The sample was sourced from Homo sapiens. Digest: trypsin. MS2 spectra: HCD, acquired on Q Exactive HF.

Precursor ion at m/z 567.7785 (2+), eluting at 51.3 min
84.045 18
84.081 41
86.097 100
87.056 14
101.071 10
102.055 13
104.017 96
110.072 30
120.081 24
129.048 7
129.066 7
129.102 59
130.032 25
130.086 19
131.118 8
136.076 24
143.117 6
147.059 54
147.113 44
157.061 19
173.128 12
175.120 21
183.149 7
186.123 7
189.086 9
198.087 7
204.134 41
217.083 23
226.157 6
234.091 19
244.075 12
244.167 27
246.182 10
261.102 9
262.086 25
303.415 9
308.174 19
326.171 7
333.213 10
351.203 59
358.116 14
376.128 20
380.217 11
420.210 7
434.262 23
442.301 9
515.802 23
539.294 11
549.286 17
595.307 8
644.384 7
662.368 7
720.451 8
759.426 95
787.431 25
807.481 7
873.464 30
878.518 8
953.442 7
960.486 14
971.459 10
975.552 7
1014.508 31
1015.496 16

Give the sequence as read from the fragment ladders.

In neutral form, the 2+ precursor at m/z 567.7785 has a mass of 1133.542 Da.

Start at 19.018 (water plus a proton) and follow the y series from the C-terminus:
y1 147.113: +128.095 = K
y2 246.182: +99.069 = V
y3 333.213: +87.031 = S
y4 434.262: +101.049 = T
y5 549.286: +115.024 = D
y6 662.368: +113.082 = L/I
y7 759.426: +97.058 = P
y8 873.464: +114.038 = N
y9 960.486: +87.022 = S
Remainder from the last y ion to MH+: 174.06 = C(+71.04)

b ladder (N-terminus first), start = proton (1.007):
b2 262.086: +261.079 = a mass that would fit C(+71.04) + S, or M(+15.99) + N
b3 376.128: +114.042 = N

The sequence assigned to this spectrum is C[Propionamide]SNPLDTSVK, and its computed mass is 1133.539 Da. The ladders do not distinguish L from I.

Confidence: 99%
Peaks accounted for: 86.097 imm(L/I) | 759.426 y7 | 129.102 y1-18 | 147.059 a1 | 147.113 y1 | 84.081 imm(K-17) | 873.464 y8 | 262.086 b2 | 434.262 y4 | 376.128 b3 | 234.091 a2 | 130.086 y1-17 | 549.286 y5 | 960.486 y9 | 358.116 b3-18 | 87.056 imm(N) | 244.075 b2-18 | 380.217 y7(2+) | 246.182 y2 | 333.213 y3 | 326.171 int(PLD) | 662.368 y6